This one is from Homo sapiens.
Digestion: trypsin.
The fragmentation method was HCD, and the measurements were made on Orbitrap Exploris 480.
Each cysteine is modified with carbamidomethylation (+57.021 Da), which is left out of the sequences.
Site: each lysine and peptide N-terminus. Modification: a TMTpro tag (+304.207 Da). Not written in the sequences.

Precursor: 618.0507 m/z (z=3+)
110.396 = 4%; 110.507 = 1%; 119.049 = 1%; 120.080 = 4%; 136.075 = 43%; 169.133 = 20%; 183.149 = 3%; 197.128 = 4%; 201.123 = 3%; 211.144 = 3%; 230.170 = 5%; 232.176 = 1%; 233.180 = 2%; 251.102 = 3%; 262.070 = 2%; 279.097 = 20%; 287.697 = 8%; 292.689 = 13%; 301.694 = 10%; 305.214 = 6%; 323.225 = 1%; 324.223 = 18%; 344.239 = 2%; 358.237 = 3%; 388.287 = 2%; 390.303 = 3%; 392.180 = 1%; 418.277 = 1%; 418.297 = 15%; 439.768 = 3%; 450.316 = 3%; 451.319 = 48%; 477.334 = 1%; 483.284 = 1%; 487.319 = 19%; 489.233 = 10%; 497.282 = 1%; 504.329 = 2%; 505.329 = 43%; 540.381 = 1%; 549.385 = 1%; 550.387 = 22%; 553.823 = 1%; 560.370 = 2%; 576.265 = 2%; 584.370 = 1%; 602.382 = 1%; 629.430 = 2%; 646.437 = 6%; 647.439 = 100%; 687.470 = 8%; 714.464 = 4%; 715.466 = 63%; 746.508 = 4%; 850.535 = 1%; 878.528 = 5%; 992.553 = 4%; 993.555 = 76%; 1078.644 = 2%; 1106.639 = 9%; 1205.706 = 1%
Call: LSPIYN(deam)LVPVK
Certainty: 0.99
Lower-ranked matches: none
Mass error: -3.5 ppm | Bond coverage: 10 of 10 | Protein: Complement component C9 (C9, P02748) | Location: 473-483 | Measured neutral mass: 1851.130 Da
Marked peaks:
Imm-Y	136.075
internal VP-CO	169.133
internal PI-CO	183.149
internal VP	197.128
internal PI	211.144
internal YN(deam)-CO	251.102
internal YN(deam)	279.097
whole tag	305.214
y(3) 2+	324.223
a(1)	390.303
internal IYN(deam)	392.180
b(1)	418.297
y(1)	451.319
a(2)	477.334
b(2)-H2O	487.319
internal PIYN(deam)	489.233
b(2)	505.329
y(2)	550.387
b(3)-H2O	584.370
b(3)	602.382
y(3)-H2O	629.430
y(3)	647.439
a(4)	687.470
b(4)	715.466
y(4)	746.508
a(5)	850.535
b(5)	878.528
b(6)	993.555
a(7)	1078.644
b(7)	1106.639
b(8)	1205.706